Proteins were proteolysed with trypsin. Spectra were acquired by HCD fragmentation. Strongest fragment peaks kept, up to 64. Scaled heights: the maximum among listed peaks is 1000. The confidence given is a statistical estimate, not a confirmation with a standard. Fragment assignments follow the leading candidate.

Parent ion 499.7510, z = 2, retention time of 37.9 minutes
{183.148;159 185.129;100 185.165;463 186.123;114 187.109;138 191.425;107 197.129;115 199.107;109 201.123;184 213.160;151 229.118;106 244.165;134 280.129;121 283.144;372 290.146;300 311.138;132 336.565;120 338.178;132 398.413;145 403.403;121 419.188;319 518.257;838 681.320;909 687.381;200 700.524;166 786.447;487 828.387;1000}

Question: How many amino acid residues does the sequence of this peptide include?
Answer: Length: 8 residues.

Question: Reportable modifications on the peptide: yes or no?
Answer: No, none to report.

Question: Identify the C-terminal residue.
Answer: The residue is arginine (R).

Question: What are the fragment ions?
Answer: 290.146: y2 +DR, 419.188: y3 +E, 518.257: y4 +V, 681.320: y5 +Y, 828.387: y6 +F, 201.123: int(VE-CO), 229.118: int(VE), 283.144: int(FY-CO), 311.138: int(FY)

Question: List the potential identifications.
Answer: GIFYVEDR
Confidence in the match: 99%